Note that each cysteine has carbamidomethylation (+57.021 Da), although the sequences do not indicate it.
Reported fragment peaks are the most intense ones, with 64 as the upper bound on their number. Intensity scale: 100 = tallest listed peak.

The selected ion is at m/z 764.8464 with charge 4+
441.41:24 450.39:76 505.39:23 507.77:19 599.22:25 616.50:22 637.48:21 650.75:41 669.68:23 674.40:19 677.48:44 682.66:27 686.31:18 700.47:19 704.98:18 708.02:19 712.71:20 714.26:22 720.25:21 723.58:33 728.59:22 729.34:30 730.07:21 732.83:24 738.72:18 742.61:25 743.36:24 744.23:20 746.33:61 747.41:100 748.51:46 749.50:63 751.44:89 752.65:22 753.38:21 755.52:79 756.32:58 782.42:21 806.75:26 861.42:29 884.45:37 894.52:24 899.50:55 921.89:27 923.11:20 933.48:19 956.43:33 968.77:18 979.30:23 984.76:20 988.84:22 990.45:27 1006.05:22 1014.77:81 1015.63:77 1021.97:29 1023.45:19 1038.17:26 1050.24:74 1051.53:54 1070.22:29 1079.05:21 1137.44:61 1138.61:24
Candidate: FQPILDFDTDGCYNTAAIDPDGNTNPGK 90%
Elemental formula: C132H194N34O48S
Matched intensity: 16%
Cleavages seen: 5 of 27
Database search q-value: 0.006
Observed mass: 3055.356 Da
Order not shown by the fragments: F1-F7, D8-T9, D10-T15, A16-I18, P20-K28
Fragment annotation: 899.50 (y9), 450.39 (y9 2+), 1014.77 (y10), 990.45 (y19 2+), 861.42 (b7), 894.52 (b15 2+), 1021.97 (b18 2+), 956.43 (b17-H2O 2+)

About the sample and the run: The sample is from Verticillium longisporum. The sample: strain: Vl43; material: culture supernatant (exoproteome); medium: simulated xylem medium; time: 4 days in test medium after 4 days pre-culture. Proteolysis was carried out with trypsin. Mass spectrometer: LTQ Orbitrap Velos. Fragmentation method: CID. Fragment m/z values are accurate only to about 0.5.